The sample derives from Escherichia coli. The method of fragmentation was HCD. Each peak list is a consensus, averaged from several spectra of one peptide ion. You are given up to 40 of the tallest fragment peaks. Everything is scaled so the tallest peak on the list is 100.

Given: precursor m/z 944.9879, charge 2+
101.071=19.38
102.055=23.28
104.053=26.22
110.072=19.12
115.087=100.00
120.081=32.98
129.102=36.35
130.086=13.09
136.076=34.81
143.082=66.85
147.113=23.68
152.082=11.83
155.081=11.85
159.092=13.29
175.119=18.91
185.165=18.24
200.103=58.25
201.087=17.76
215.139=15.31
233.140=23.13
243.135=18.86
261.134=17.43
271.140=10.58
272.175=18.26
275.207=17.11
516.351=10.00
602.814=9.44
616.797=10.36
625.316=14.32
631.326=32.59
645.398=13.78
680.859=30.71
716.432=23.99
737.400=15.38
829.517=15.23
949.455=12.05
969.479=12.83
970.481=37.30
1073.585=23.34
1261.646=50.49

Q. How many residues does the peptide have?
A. Length: 18 residues.

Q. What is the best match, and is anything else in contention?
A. AAGAELVGM[+15.9949]EDLAEQIKK
Match confidence: very strong
Lower-ranked matches: -

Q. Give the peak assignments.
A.
115.087 a2
143.082 b2
200.103 b3
129.102 y1-H2O
104.053 Imm-M
716.432 y6
147.113 y1
1073.585 y9
102.055 Imm-E
101.071 Imm-Q
243.135 int EL
201.087 int AE
275.207 y2
215.139 int EL-CO
829.517 y7
645.398 y5
130.086 y1-NH3
271.140 b4
516.351 y4